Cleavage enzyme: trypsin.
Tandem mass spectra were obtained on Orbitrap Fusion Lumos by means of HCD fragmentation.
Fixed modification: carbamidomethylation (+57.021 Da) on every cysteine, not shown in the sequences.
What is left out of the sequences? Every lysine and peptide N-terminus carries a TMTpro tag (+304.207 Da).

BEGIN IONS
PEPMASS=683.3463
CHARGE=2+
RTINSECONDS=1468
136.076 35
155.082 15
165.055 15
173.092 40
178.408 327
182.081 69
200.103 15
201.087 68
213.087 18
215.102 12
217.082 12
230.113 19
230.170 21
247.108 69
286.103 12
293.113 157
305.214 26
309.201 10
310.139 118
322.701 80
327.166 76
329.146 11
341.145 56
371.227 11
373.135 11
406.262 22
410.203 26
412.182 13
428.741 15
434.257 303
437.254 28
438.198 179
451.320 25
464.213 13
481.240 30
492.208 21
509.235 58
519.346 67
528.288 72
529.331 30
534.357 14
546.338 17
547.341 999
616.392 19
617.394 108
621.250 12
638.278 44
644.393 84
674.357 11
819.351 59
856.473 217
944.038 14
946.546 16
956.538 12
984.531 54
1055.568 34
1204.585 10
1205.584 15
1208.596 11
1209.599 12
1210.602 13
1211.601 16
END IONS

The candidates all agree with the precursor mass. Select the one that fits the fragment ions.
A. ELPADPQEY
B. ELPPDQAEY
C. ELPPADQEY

Best fit: B
Count of matched b and y ions: 6 for A, 8 for B and 6 for C.

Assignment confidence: 99%
Assigned peaks: b(2) (547.34), b(1) (434.26), b(5) (856.47), int PPDQ (438.20), y(2)-H2O (293.11), int PPD (310.14), b(3) (644.39), y(1) (182.08), int AE (201.09), a(2) (519.35), y(7) (819.35), int PPDQA (509.24), int PDQ (341.15), b(6) (984.53), int PPDQAE (638.28), int AE-CO (173.09), immonium Y (136.08), b(7) (1055.57), b(2)-H2O (529.33), tag ion (305.21), a(1) (406.26), y(4)-H2O (492.21), int PD (213.09), int QA (200.10), int PDQA (412.18), a(6) (956.54), int QAE (329.15)